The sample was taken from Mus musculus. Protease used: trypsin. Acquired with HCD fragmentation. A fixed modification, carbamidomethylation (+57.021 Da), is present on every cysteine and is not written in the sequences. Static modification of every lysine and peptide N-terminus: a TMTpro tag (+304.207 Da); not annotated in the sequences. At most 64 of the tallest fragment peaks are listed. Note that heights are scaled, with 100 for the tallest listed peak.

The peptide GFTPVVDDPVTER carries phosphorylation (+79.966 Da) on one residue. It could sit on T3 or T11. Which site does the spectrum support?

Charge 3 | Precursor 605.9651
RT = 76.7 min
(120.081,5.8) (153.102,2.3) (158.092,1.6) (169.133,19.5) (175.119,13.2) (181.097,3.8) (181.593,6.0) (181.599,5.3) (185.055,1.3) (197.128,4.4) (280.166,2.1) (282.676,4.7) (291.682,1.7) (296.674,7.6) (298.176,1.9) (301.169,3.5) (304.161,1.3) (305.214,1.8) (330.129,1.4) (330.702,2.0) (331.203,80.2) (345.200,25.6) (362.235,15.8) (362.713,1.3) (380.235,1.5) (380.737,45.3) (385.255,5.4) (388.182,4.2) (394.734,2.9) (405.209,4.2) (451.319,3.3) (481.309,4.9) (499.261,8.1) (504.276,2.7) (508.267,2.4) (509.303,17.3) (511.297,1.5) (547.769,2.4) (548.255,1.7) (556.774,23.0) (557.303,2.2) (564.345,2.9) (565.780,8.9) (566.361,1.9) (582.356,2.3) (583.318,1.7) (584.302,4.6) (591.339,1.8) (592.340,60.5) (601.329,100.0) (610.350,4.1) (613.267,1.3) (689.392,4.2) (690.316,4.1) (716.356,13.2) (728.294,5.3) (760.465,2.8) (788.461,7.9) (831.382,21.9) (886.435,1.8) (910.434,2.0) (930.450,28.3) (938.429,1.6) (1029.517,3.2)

The observation of y5 at 601.329, y7 at 831.382 and y8 at 930.450 is consistent with T3 and inconsistent with T11. Answer: T3 (GFT(+79.97)PVVDDPVTER).

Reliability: 0.99
Peak assignments: y5 = 601.329, b3-H3PO4 = 592.340, y8 = 930.450, y7 = 831.382, PV-CO internal = 169.133, b2 = 509.303, b1 = 362.235, y1 = 175.119, y6 = 716.356, b5-H3PO4 = 788.461, imm. F = 120.081, a2 = 481.309, y5-NH3 = 584.302, PV internal = 197.128, y3-NH3 = 388.182, y3 = 405.209, b4-H3PO4 = 689.392, b3 = 690.316, y5^2 = 301.169, y9 = 1029.517, y4 = 504.276, PVT-H2O internal = 280.166, PVT internal = 298.176, b5 = 886.435, cleaved tag = 305.214, y5-H2O = 583.318, y1-NH3 = 158.092, VDD internal = 330.129, y2 = 304.161